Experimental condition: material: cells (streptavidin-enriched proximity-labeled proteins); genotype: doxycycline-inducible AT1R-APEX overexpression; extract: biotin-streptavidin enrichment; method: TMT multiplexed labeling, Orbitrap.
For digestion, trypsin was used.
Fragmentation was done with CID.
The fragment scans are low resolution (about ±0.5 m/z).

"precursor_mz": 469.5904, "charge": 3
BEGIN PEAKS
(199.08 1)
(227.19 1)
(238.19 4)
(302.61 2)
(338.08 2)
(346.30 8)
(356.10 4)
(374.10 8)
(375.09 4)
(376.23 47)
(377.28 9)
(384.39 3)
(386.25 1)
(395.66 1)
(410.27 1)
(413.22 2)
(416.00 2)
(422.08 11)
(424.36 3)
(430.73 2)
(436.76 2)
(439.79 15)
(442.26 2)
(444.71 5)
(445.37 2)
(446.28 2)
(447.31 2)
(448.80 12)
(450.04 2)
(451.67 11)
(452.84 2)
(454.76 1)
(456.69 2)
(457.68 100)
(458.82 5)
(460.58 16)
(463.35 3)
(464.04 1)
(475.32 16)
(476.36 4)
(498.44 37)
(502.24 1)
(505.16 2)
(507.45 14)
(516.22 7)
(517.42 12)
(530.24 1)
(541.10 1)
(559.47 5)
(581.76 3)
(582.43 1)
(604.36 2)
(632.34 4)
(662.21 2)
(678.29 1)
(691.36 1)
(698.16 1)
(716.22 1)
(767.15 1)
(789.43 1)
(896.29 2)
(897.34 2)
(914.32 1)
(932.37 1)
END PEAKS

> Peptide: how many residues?
Its length is 11 residues.

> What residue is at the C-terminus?
K, that is, lysine.

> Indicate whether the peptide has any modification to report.
Yes, it has acetylation on the N-terminus and a TMT 6/10/11-plex tag on K11.

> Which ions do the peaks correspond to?
y1 +K[TMT6plex] (376.23) | y2 +V (475.32) | y2++ (238.19) | y3 +E (604.36) | y3++ (302.61) | y8++ (517.42) | y9++ +E (581.76) | y10++ +T (632.34) | b3 +[Acetyl]-TTE (374.10) | b10++ (516.22) | b3-H2O (356.10) | b9-H2O++ (457.68) | b10-H2O++ (507.45) | y1 iso1 (377.28) | y2 iso1 (476.36)

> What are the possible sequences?
[Acetyl]-TTEVGSVSEVK[TMT6plex]
Posterior probability: 0.99

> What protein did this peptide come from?
Band 4.1-like protein 2 (EPB41L2, O43491), residues 2 to 12.

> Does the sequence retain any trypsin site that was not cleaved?
None were missed.

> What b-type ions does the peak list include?
b3 and b10.